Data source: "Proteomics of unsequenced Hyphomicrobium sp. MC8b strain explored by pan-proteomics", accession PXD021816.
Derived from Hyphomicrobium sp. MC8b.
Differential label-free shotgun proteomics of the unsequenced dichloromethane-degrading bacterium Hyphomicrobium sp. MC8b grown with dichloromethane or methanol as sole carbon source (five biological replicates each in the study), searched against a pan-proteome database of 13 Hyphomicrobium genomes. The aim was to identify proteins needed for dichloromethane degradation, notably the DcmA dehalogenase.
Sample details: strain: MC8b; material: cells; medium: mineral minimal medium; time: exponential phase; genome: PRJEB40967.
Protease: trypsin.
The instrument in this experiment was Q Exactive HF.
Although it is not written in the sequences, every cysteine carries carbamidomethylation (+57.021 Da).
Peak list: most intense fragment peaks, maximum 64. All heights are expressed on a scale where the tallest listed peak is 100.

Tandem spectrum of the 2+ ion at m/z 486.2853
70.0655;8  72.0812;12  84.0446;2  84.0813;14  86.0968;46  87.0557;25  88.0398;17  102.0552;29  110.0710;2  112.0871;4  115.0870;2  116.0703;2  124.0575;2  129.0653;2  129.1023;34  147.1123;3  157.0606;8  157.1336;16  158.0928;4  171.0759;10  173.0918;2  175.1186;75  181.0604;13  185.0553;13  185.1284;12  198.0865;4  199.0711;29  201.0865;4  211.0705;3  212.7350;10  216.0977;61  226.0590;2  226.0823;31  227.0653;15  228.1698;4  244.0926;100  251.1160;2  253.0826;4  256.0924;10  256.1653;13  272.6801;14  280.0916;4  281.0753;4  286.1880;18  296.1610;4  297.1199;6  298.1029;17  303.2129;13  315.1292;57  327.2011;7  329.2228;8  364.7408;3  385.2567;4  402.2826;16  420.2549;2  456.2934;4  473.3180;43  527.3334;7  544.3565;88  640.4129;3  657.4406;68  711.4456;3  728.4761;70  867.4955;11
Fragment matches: y1 +R 175.1186 | y2 +K 303.2129 | y3 +V 402.2826 | y4 +A 473.3180 | y5 +A 544.3565 | y5++ 272.6801 | y6 +L 657.4406 | y6++ 329.2228 | y7 +A 728.4761 | y7++ 364.7408 | b2 +NE 244.0926 | b3 +A 315.1292 | y1-NH3 158.0928 | y2-NH3 286.1880 | y3-NH3 385.2567 | y4-NH3 456.2934 | y5-NH3 527.3334 | y6-NH3 640.4129 | y7-NH3 711.4456 | y8-H2O++ 420.2549 | b2-H2O 226.0823 | b2-NH3 227.0653 | b3-H2O 297.1199 | b3-NH3 298.1029 | a1 87.0557 | a2 216.0977 | int. AL-CO 157.1336 | int. EA-CO 173.0918 | int. AL 185.1284 | int. EA 201.0865 | int. VK 228.1698 | int. ALA 256.1653 | int. ALAA 327.2011 | immonium V 72.0812 | immonium E-H2O 84.0446 | immonium K-NH3 84.0813 | immonium L/I 86.0968 | immonium E 102.0552 | immonium R-NH3 112.0871
Suggested sequence: NEALAAVKR
Confidence: confident, 99%
Modifications: none; Chemical formula: C41H74N14O13; Monoisotopic mass: 970.5560 Da; Precursor error: +0.1 ppm; Matched intensity: 82%; Protein: Response regulator receiver domain-containing protein (SAMN04488557_1672, A0A1I7ND83); Protein positions: 174-182; Measured neutral mass: 970.556 Da; Order not fixed by the main ion series: N1-E2